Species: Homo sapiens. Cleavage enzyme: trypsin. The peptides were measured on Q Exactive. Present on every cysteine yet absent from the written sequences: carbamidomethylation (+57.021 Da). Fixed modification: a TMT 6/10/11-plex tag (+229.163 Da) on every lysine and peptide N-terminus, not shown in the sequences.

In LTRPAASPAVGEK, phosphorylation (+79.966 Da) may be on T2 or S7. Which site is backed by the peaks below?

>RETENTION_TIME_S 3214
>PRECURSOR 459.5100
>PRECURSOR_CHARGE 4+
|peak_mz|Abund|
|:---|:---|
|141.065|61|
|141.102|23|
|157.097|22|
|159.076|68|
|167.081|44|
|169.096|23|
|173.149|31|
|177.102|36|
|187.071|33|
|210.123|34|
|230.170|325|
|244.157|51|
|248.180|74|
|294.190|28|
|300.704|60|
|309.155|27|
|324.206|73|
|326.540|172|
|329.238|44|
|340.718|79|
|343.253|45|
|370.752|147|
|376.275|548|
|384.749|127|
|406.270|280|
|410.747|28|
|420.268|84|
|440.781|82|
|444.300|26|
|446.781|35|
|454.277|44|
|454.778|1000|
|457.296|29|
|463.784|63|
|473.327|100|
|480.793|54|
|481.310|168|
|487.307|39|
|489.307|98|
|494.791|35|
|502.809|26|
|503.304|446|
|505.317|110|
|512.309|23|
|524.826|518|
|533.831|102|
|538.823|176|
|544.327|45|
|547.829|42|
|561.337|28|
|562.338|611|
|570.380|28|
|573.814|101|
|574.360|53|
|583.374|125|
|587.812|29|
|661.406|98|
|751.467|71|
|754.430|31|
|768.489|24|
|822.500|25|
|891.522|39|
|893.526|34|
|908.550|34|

The modified residue is S7: LTRPAAS(ph)PAVGEK. Modification at S7 explains b3 2+ at 300.704, b5 2+ at 384.749 and b6 2+ at 420.268; modification at T2 does not.

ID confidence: confident, 99%
Peak identities: int PA-CO 141.10; int VG 157.10; int GE-CO 159.08; int PA 169.10; int GE 187.07; cleaved tag 230.17; y2-H2O 2+ 244.16; b3 2+ 300.70; b4-NH3 2+ 340.72; b1 343.25; y1 376.28; b5 2+ 384.75; b6 2+ 420.27; b2 444.30; b7-H3PO4 2+ 454.78; y2-H2O 487.31; b8-H3PO4 2+ 503.30; y2 505.32; b9-H3PO4 2+ 538.82; y3-H2O 544.33; y3 562.34; b3-NH3 583.37; b9 2+ 587.81; y4 661.41; b5-NH3 751.47; b5 768.49; b6-NH3 822.50; b7-H3PO4 908.55